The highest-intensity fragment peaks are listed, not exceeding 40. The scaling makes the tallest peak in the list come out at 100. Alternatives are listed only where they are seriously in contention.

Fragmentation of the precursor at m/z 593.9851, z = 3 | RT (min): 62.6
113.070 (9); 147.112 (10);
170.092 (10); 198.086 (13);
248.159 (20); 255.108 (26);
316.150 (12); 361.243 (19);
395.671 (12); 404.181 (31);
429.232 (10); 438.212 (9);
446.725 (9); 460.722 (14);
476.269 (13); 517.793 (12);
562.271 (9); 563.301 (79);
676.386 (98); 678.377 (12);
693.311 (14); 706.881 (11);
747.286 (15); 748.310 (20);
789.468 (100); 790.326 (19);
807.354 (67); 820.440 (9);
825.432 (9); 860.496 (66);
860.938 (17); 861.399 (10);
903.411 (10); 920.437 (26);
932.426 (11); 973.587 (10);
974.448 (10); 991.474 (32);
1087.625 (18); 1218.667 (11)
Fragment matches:
  113.070 a1
  147.112 y1
  170.092 a2
  198.086 b2
  248.159 y2
  255.108 b3
  316.150 int(LSD)
  361.243 y3
  395.671 b8-NH3 2+
  404.181 b8 2+
  429.232 int(LLSD)
  460.722 b9 2+
  476.269 y4
  562.271 b6
  563.301 y5
  676.386 y6
  693.311 b7
  706.881 y13 2+
  789.468 y7
  790.326 b8-NH3
  807.354 b8
  820.440 y16 2+
  903.411 b9-NH3
  920.437 b9
  973.587 y9
  974.448 b10-NH3
  991.474 b10
  1087.625 y10
  1218.667 y11
Proposed peptide: (+26.02)-NGGLGHMNIALLSDLTK
Match confidence: 70%
Other possibilities: n/a
Neutral mass: 1778.933 Da

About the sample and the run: The sample comes from Homo sapiens. Recorded for this sample: strain: HEK293T; material: cells; treatment: bait: NME4. enzyme=trypsin. Mass spectrometer Q Exactive HF, fragmentation HCD.